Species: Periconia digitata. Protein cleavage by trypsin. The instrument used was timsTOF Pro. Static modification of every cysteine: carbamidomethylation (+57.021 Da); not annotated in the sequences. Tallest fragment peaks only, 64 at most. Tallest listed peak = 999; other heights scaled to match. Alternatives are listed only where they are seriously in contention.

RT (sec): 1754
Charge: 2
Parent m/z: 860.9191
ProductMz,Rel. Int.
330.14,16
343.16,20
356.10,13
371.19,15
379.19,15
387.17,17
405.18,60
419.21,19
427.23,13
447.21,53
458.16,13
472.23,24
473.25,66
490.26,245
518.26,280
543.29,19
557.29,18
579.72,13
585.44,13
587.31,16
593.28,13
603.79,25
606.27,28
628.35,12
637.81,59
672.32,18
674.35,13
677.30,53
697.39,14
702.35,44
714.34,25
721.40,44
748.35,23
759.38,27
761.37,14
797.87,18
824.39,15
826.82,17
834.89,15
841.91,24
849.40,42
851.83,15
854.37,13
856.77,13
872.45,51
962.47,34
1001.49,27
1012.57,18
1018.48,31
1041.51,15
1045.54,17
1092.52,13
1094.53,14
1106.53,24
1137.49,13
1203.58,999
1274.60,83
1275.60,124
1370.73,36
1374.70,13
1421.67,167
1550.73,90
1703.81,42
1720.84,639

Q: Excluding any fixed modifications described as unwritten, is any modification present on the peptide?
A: Nope.

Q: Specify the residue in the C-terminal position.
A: Lysine (K)

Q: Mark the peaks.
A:
y5	606.27
y6 +A	677.30
y7 +A	748.35
y8 +T	849.40
y9 +L	962.47
y11 +SG	1106.53
y12 +P	1203.58
y13 +A	1274.60
y13(2+)	637.81
y14 +F	1421.67
y15 +E	1550.73
b5	518.26
b7 +PS	702.35
b9 +GL	872.45
y10-H2O	1001.49
y12-H2O(2+)	593.28
a5	490.26
a7	674.35
parent	1720.84
y13 iso1	1275.60

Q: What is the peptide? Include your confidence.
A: GIEFAPSGLTAANDTEK
Chance of being right: 99%

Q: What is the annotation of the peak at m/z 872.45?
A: The annotation at m/z 872.45 is b9, which stands for the first 9 residues (GIEFAPSGL), charge 1+.

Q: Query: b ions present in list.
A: b5, b7 and b9.

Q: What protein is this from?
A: FAD/NAD(P)-binding domain-containing protein (PDIGIT_LOCUS13731, A0A9W4XWA4), residues 133 to 149.

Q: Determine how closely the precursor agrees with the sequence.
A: Computed m/z 860.9230, giving -4.6 ppm error.